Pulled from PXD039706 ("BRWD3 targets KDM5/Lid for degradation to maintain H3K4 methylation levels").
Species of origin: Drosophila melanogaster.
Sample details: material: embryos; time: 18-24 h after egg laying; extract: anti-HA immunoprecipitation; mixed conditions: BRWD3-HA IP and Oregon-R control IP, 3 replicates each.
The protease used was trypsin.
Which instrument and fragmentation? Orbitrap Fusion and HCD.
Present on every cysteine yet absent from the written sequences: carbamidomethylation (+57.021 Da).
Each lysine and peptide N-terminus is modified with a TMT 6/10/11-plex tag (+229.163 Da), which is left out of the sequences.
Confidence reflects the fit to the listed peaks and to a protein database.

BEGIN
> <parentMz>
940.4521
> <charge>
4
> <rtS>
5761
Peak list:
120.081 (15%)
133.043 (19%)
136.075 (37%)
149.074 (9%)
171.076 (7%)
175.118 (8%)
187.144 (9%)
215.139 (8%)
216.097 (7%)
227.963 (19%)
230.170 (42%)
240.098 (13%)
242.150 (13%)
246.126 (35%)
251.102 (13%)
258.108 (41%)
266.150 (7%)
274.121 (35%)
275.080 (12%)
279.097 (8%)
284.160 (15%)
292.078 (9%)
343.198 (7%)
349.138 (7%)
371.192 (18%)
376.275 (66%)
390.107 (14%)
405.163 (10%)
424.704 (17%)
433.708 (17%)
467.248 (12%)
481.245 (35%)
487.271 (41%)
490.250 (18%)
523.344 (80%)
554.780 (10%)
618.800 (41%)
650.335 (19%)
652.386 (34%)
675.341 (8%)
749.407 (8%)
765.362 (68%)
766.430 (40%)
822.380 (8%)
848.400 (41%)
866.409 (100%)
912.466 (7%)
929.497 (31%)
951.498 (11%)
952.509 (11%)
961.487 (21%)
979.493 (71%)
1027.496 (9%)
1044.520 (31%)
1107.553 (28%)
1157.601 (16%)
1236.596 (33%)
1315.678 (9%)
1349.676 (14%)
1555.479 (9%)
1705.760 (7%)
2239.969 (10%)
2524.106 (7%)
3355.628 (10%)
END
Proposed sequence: AADYDTLQELSTICIMCNDSAIDYNEFK (probable, 90%)
Formula: C156[13C]8H254N36[15N]2O56S3
Precursor mass error: +6.0 ppm
Bond coverage: 16 of 27
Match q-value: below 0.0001
Source protein: Calcium-transporting ATPase sarcoplasmic/endoplasmic reticulum type (SERCA, P22700)
Position in protein: 404-431
Organism: Drosophila melanogaster
Explained peaks: {"b6": 866.409, "y2": 523.344, "b7": 979.493, "b5": 765.362, "y1": 376.275, "whole tag": 230.170, "int(QE)": 258.108, "b3": 487.271, "b6-H2O": 848.400, "y4": 766.430, "Imm-Y": 136.075, "int(IC)": 274.121, "int(IC-CO)": 246.126, "y3": 652.386, "b9": 1236.596, "y6": 1044.520, "y5": 929.497, "b8": 1107.553, "b7-H2O": 961.487, "Imm-C(cam)": 133.043, "b4": 650.335, "int(LQE)": 371.192, "y7": 1157.601, "Imm-F": 120.081, "b10": 1349.676, "int(CND)": 390.107, "int(LQ)": 242.150, "int(DY-CO)": 251.102, "int(QE-H2O)": 240.098, "int(CN)": 275.080, "a7 isotope": 952.509, "a7": 951.498, "int(CIM)": 405.163, "y9": 1315.678, "int(TL-CO)": 187.144, "int(MC)": 292.078, "y6-NH3": 1027.496, "y4-NH3": 749.407, "int(TL)": 215.139, "int(DY)": 279.097, "y5-NH3": 912.466, "int(TLQ)": 343.198}